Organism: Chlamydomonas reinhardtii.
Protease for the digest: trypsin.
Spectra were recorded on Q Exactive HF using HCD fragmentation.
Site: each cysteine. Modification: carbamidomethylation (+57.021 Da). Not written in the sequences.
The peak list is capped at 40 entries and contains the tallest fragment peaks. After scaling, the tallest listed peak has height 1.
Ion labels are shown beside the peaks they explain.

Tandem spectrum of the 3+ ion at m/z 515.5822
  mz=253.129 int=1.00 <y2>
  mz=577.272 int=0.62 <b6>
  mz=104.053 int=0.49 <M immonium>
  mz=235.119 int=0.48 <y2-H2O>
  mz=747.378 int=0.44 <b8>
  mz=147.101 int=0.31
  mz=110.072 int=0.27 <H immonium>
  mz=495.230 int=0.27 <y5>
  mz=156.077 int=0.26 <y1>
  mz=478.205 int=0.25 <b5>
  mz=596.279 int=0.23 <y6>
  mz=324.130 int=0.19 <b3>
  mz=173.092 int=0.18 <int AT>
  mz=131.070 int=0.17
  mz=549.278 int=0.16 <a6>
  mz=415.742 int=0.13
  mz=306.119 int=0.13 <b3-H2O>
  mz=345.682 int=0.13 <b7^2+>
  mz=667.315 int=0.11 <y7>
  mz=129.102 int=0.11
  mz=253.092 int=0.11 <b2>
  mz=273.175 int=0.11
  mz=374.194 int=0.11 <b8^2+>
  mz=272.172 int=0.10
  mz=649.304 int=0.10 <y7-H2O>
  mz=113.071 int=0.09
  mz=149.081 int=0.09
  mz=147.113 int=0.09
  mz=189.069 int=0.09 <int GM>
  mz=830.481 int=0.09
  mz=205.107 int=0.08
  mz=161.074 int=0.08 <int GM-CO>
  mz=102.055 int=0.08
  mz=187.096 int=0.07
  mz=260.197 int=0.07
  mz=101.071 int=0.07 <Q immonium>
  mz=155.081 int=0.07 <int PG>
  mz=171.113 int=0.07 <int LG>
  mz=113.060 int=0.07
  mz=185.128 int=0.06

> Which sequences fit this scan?
- HDAPGVLGMATGGQPH (prob. 0.99)